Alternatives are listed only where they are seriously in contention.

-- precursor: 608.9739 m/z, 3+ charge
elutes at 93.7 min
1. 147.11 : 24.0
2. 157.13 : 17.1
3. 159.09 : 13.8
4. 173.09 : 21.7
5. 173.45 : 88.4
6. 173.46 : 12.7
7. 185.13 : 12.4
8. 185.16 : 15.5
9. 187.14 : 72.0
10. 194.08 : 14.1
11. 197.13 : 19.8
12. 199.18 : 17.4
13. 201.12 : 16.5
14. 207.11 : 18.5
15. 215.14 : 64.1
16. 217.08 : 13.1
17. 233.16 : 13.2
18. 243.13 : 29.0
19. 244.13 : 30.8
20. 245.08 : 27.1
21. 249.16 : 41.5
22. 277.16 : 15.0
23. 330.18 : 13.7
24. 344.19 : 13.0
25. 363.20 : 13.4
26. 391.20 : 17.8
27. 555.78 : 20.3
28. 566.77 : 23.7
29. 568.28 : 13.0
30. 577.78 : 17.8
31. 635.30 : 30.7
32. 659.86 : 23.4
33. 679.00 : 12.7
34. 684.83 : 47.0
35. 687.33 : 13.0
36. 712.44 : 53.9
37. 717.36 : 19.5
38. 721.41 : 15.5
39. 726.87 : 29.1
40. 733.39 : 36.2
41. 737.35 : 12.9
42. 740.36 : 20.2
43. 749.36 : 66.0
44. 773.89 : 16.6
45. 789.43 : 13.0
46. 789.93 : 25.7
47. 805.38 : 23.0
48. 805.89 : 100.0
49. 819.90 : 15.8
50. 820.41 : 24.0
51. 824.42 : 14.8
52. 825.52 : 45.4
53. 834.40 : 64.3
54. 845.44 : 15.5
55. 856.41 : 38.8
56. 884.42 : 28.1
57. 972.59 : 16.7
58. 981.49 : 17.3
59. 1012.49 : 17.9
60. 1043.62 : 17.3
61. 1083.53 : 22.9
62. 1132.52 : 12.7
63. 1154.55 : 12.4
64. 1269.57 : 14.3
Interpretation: LTIEVDAAQFEDAM[Oxidation]KK
How sure: 99%
Runners-up: -
Modified residues: oxidation on M14; Chemical formula: C79H129N19O28S; Theoretical neutral mass: 1823.8975 Da; Matched intensity: 38%; Cleavages seen: 11 of 15; Taxon: Enterocloster hominis; Neutral mass: 1823.900 Da
Matched peaks: {"y1": 147.11, "a2": 187.14, "b2-18": 197.13, "b2": 215.14, "y10^2+": 577.78, "y11^2+": 635.30, "y12^2+": 684.83, "y6": 737.35, "y13-18^2+": 740.36, "y13^2+": 749.36, "y14-64^2+": 773.89, "y14^2+": 805.89, "y15-64^2+": 824.42, "y15^2+": 856.41, "y7": 884.42, "y8": 1012.49, "y9": 1083.53, "y10": 1154.55, "y11": 1269.57}
Probably mixed in: TAAFIAANPVLK/2 at m/z 608.36, with b2 173.09, b3 244.13, b4 391.20, y7 712.44, y8 825.52, y9 972.59, y10 1043.62

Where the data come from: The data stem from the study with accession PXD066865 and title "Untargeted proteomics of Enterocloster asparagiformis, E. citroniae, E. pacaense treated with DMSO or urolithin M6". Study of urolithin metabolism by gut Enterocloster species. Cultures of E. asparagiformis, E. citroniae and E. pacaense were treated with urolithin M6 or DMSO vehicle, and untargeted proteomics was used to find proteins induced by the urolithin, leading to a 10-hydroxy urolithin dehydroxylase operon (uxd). Sample conditions: material: cell lysate; treatment: vehicle (DMSO); time: 4 h. Enzyme used for proteolysis: trypsin. Instrument for these spectra: Orbitrap Fusion.